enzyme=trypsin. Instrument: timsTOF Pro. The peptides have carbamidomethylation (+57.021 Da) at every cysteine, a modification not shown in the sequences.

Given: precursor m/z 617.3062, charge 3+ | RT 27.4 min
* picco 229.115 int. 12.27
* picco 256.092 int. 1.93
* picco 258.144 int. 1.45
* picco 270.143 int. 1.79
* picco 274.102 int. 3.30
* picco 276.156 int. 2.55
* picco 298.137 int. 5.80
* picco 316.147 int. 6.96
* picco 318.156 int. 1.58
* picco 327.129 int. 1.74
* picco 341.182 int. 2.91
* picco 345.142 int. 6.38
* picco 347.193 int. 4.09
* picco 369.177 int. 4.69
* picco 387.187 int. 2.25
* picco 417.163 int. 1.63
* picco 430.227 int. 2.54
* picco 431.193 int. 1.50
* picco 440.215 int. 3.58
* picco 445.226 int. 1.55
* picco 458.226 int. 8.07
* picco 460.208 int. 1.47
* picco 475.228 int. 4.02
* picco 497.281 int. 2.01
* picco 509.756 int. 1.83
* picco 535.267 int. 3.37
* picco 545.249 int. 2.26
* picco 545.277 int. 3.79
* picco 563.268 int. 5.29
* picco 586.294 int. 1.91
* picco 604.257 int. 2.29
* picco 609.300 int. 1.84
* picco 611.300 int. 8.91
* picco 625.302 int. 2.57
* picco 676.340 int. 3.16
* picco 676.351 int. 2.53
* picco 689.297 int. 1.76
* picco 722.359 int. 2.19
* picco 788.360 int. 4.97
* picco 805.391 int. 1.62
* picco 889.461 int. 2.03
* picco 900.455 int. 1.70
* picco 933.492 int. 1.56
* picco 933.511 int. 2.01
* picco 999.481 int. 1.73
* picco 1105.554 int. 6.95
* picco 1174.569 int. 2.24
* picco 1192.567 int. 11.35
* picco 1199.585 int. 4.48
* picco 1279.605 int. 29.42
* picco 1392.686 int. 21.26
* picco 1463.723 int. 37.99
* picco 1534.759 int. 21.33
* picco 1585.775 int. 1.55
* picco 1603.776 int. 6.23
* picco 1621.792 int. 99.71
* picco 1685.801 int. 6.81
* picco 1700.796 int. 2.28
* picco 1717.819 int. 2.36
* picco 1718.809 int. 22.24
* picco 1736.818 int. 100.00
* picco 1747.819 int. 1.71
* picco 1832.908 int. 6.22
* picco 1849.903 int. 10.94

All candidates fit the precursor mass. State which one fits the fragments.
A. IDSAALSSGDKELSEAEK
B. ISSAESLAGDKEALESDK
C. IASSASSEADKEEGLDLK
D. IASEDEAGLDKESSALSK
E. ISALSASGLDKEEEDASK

IDSAALSSGDKELSEAEK, listed as A. b and y ions that find a matching peak: 19 for A, 1 for B, 2 for C, 1 for D and 1 for E.

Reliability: 0.99
Ion assignments:
276.156 y2
347.193 y3
563.268 y5
676.351 y6
805.391 y7
933.492 y8
1105.554 y10
1192.567 y11
1279.605 y12
1392.686 y13
1463.723 y14
1534.759 y15
1621.792 y16
1736.818 y17
229.115 b2
316.147 b3
387.187 b4
458.226 b5
1174.569 b12
258.144 y2-H2O
545.249 y5-H2O
788.360 y7-NH3
1603.776 y16-H2O
1718.809 y17-H2O
298.137 b3-H2O
369.177 b4-H2O
440.215 b5-H2O
1685.801 b17-H2O
430.227 a5
611.300 precursor-H2O³⁺
1849.903 precursor
256.092 DSA-H2O internal
274.102 DSA internal
345.142 DSAA internal
417.163 SEAE internal